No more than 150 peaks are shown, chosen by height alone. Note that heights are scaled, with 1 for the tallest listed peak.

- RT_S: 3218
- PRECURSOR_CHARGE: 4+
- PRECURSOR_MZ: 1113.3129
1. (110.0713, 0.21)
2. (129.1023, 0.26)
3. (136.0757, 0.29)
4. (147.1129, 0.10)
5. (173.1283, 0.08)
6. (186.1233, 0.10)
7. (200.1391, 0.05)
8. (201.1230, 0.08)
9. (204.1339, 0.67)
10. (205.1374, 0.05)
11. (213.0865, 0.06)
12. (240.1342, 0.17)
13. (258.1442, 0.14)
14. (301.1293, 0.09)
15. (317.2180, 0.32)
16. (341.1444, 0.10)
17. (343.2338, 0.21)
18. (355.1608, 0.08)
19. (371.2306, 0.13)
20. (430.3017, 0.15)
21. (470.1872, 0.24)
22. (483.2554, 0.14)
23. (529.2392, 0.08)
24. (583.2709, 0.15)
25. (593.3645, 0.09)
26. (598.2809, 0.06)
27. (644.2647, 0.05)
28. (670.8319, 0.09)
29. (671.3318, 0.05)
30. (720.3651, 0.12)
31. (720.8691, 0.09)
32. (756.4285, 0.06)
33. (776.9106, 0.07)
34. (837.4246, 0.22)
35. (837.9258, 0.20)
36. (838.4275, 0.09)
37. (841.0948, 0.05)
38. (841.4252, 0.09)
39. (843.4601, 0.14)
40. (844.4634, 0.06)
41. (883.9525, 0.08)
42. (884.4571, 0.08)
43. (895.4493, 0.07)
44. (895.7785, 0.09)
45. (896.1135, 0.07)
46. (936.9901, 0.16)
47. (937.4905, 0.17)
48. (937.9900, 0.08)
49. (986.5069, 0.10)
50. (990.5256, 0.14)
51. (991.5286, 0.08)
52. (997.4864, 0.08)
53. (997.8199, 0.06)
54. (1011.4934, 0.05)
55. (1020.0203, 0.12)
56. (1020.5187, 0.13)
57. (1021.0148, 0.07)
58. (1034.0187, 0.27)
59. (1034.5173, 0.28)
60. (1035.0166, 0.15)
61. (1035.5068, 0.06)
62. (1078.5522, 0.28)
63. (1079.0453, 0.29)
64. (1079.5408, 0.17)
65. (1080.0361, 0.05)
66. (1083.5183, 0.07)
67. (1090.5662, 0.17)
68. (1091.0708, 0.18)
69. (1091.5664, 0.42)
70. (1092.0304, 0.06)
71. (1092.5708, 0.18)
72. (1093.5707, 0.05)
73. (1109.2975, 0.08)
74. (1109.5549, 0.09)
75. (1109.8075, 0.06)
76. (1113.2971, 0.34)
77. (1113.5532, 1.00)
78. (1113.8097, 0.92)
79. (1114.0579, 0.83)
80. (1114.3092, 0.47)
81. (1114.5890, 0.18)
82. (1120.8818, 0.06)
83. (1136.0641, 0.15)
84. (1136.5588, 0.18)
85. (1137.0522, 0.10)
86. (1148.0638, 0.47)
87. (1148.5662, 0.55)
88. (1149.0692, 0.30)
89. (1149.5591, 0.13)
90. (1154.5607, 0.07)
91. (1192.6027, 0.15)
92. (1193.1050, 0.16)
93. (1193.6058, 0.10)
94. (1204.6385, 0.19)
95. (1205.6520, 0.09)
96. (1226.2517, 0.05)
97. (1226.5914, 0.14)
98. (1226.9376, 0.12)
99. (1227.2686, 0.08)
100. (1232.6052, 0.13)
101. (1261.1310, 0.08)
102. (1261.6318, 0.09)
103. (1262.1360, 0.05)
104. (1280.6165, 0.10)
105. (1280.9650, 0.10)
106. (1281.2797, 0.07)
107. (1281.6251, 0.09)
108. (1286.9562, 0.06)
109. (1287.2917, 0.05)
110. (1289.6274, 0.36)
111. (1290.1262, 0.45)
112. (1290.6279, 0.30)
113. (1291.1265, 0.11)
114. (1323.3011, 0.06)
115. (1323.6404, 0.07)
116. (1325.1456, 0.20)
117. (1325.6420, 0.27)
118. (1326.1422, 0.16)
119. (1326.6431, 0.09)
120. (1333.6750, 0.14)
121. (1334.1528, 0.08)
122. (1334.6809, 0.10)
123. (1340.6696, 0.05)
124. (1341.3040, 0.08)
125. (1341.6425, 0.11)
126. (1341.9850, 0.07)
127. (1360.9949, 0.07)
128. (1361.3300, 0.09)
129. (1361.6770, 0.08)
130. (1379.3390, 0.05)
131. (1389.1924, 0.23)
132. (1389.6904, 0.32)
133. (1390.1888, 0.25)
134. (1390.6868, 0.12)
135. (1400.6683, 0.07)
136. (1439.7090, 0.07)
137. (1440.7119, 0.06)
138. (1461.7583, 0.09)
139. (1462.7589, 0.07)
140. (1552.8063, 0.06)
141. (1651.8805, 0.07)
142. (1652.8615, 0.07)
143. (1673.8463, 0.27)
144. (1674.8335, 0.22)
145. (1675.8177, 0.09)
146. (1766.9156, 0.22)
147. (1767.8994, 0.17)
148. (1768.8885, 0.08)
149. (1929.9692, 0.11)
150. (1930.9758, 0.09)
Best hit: LSGILEC[Carbamidomethyl]GRPQEVLVDYHIDPADAKPDQEITFSYYLIGK
Reliability: confident
Mods: carbamidomethylation on C7; Monoisotopic mass: 4449.2203 Da; Mass error: +0.5 ppm; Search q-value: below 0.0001; From protein: Alpha-2-macroglobulin like 1 (A2ML1, F1MB32); Position in protein: 459-497; Precursor neutral mass: 4449.222 Da; Stretches of unproven order: L1-S2, L5-R9, P10-E12, P21-D23, P26-D27, Q28-E29
Fragment matches:
immonium H 110.0713
y1-H2O 129.1023
immonium Y 136.0757
y1 147.1129
a2 173.1283
y2-H2O 186.1233
AK internal 200.1391
b2 201.1230
y2 204.1339
y2+i 205.1374
DP internal 213.0865
b3-H2O 240.1342
b3 258.1442
YH internal 301.1293
y3 317.2180
PDQ internal 341.1444
a4 343.2338
PQE internal 355.1608
b4 371.2306
y4 430.3017
PDQE internal 470.1872
PADAK internal 483.2554
DYHI internal 529.2392
PDQEI internal 583.2709
y5 593.3645
b12²⁺ 670.8319
b12²⁺+i 671.3318
b13²⁺ 720.3651
b13²⁺+i 720.8691
y6 756.4285
b14²⁺ 776.9106
y14²⁺ 837.4246
y14²⁺+i 837.9258
y14²⁺+2i 838.4275
y22³⁺ 841.0948
y22³⁺+i 841.4252
y7 843.4601
y7+i 844.4634
b16²⁺ 883.9525
b16²⁺+i 884.4571
y23³⁺ 895.4493
y23³⁺+i 895.7785
y23³⁺+2i 896.1135
y16²⁺ 936.9901
y16²⁺+i 937.4905
y16²⁺+2i 937.9900
b9 986.5069
y8 990.5256
y8+i 991.5286
b18²⁺ 1034.0187
b18²⁺+i 1034.5173
b18²⁺+2i 1035.0166
y19²⁺ 1078.5522
y19²⁺+i 1079.0453
y19²⁺+2i 1079.5408
y19²⁺+3i 1080.0361
b19²⁺ 1090.5662
b19²⁺+i 1091.0708
y9 1091.5664
y9+i 1092.5708
y9+2i 1093.5707
y20²⁺ 1136.0641
y20²⁺+i 1136.5588
y20²⁺+2i 1137.0522
b20²⁺ 1148.0638
b20²⁺+i 1148.5662
b20²⁺+2i 1149.0692
y21²⁺ 1192.6027
y21²⁺+i 1193.1050
y21²⁺+2i 1193.6058
y10 1204.6385
y10+i 1205.6520
y22²⁺ 1261.1310
y22²⁺+i 1261.6318
y22²⁺+2i 1262.1360
b23-H2O²⁺ 1280.6165
b23²⁺ 1289.6274
b23²⁺+i 1290.1262
b23²⁺+2i 1290.6279
b23²⁺+3i 1291.1265
b24²⁺ 1325.1456
b24²⁺+i 1325.6420
b24²⁺+2i 1326.1422
b24²⁺+3i 1326.6431
y23-H2O²⁺ 1333.6750
y23-NH3²⁺ 1334.1528
b12 1340.6696
b25²⁺ 1389.1924
b25²⁺+i 1389.6904
b25²⁺+2i 1390.1888
b25²⁺+3i 1390.6868
b13 1439.7090
b13+i 1440.7119
y12 1461.7583
y12+i 1462.7589
b14 1552.8063
b15 1651.8805
y14 1673.8463
b16 1766.9156
b17 1929.9692
b17+i 1930.9758

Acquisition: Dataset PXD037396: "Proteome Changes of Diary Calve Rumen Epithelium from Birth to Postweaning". The sample was taken from Bos taurus. Conditions of this sample: strain: Holstein; material: rumen epithelium. Digestion: trypsin. Precursors were fragmented using HCD; instrument: Q Exactive HF.